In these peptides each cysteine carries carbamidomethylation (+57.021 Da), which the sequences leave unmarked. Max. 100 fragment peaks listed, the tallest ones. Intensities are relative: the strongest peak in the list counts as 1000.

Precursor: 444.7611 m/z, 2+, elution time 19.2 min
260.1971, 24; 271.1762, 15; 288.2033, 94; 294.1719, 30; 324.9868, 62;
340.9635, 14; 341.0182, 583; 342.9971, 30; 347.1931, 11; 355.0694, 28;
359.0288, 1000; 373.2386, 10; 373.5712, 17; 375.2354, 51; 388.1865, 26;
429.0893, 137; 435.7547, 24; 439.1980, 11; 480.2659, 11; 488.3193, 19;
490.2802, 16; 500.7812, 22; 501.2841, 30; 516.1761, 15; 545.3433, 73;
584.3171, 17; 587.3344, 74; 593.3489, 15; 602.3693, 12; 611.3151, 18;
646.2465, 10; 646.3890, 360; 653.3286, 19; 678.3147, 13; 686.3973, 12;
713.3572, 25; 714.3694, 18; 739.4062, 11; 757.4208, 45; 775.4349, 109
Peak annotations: y2 at 288.2033 | y3 at 375.2354 | y4 at 488.3193 | y5 at 545.3433 | y6 at 646.3890 | y7 at 775.4349 | y2-NH3 at 271.1762 | y7-H2O at 757.4208 | precursor-H2O(2+) at 435.7547
Top candidate: IETGISLR (confidence 99%)
Modifications: none
Chemical formula: C38H69N11O13
Calculated mass: 887.5076 Da
Cleavages seen: 6 of 7
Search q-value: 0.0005
From protein: 5'-nucleotidase family protein (MXAN_2661, Q1D8Z3)
Measured neutral mass: 887.508 Da

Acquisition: Source organism: Myxococcus xanthus DK 1622. Sample conditions: strain: DK1622 background; material: cells. The proteins underwent trypsin digestion. Recorded with HCD fragmentation (instrument: Orbitrap Exploris 480).